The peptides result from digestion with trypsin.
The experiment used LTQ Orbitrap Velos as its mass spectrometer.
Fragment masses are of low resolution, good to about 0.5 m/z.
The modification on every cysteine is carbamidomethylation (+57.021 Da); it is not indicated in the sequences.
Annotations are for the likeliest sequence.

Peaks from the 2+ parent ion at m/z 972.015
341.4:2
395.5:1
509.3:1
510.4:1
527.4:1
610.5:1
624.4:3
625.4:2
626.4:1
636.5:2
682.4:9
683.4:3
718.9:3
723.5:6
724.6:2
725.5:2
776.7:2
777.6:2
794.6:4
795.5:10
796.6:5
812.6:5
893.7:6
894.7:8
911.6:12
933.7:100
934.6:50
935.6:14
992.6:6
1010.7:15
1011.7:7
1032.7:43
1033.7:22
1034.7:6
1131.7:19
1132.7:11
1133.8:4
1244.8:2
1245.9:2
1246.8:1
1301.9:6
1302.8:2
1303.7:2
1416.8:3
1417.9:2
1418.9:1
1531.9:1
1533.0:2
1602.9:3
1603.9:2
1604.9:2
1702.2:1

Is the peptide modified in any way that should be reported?
The answer is no.

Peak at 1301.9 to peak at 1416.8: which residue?
The match is aspartate (D): gap 114.9, residue mass 115.0.

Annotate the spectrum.
636.5 is y5+; 723.5 is y6+; 933.7 is y8+; 1032.7 is y9+; 1131.7 is y10+; 1301.9 is y12+; 1416.8 is y13+; 1602.9 is y15+; 341.4 is b3+; 527.4 is b5+; 812.6 is b8+; 911.6 is b9+; 1010.7 is b10+; 624.4 is b6-H2O+; 682.4 is b7-NH3+; 794.6 is b8-H2O+; 795.5 is b8-NH3+; 893.7 is b9-H2O+; 894.7 is b9-NH3+; 992.6 is b10-H2O+; 683.4 is b7-NH3+ 13C; 724.6 is y6+ 13C; 796.6 is b8-NH3+ 13C; 934.6 is y8+ 13C; 1011.7 is b10+ 13C; 1033.7 is y9+ 13C; 1132.7 is y10+ 13C; 1302.8 is y12+ 13C; 1417.9 is y13+ 13C; 1603.9 is y15+ 13C

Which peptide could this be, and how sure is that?
QLVADDGLVVPLSNAEFR
How sure: high

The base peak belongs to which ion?
The ion y8+ accounts for m/z 933.7: the last 8 residues (PLSNAEFR), charge 1+.

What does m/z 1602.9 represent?
m/z 1602.9 represents y15+, namely the last 15 residues (ADDGLVVPLSNAEFR), charge 1+.